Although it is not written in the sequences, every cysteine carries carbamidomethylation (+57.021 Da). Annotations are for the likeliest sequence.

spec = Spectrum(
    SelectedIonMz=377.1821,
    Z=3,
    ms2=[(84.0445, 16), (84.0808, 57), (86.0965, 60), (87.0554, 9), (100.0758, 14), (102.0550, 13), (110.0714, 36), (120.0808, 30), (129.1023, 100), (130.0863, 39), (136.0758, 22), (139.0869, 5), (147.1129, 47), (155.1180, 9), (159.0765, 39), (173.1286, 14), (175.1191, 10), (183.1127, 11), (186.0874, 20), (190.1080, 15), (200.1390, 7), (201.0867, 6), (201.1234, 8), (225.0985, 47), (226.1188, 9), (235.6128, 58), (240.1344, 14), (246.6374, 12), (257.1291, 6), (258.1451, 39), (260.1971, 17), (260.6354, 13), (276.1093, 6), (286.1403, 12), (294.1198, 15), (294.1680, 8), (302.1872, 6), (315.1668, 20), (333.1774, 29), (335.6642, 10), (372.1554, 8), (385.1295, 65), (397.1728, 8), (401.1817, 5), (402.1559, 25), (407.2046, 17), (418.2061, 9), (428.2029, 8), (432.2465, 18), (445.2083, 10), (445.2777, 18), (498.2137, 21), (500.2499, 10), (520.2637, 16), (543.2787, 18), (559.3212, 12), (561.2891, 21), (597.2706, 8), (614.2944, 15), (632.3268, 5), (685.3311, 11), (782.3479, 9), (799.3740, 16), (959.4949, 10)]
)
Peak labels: nothing assigned
Best hit: no peptide assigned
Neutral mass: 1128.524 Da

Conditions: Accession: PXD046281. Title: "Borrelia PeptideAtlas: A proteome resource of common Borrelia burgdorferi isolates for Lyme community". Sample organism: Borreliella burgdorferi. Conditions of this sample: run type: fraction series; strain: B31-5A4; extract: total proteome, high pH reversed-phase fractionation; fraction: fraction 11.